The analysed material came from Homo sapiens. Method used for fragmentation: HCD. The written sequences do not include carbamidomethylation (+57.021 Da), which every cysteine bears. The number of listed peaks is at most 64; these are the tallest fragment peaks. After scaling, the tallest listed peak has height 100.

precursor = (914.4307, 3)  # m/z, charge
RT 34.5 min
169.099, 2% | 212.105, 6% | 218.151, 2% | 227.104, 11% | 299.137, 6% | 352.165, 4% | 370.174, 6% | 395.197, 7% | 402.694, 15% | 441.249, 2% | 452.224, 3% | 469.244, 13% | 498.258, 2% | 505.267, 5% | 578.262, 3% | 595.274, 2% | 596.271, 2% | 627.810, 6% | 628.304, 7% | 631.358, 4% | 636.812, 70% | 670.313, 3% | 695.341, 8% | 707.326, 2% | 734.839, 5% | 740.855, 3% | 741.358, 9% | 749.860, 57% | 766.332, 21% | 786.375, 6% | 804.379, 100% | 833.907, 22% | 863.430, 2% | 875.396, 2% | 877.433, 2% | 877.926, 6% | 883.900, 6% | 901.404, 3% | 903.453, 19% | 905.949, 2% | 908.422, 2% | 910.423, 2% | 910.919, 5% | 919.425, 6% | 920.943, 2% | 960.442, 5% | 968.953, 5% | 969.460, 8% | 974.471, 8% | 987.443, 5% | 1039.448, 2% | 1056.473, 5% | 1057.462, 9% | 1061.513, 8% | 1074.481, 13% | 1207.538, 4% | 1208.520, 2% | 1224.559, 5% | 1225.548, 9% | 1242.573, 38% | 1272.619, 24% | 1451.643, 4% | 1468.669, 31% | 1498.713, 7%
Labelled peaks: 218.15 y2 | 505.27 y5 | 707.33 y7 | 804.38 y8 | 402.69 y8 2+ | 903.45 y9 | 452.22 y9 2+ | 1061.51 y11 | 1272.62 y13 | 636.81 y13 2+ | 1498.71 y15 | 749.86 y15 2+ | 833.91 y17 2+ | 920.94 y19 2+ | 786.38 y8-H2O | 627.81 y13-H2O 2+ | 628.30 y13-NH3 2+ | 740.86 y15-H2O 2+ | 968.95 y20-H2O 2+ | 1056.47 y22-NH3 2+ | 169.10 internal PA | 212.11 internal PN | 227.10 internal PE | 299.14 internal PNS | 370.17 internal PNSA | 395.20 internal PAPE | 469.24 internal PNSAV | 596.27 internal PEPNSA | 969.46 y20-H2O 2+ iso1
Match: IKQENSSNSSPAPEPNSAVPSDGTEAK [probable]
Formula: C112H181N33O47; Calculated mass: 2740.2788 Da; Error: -3.1 ppm; Share of listed intensity explained: 64%; Source protein: B-cell CLL/lymphoma 7 protein family member A (BCL7A, Q4VC05); Protein positions: 105-131; Species: Homo sapiens; Precursor neutral mass: 2740.270 Da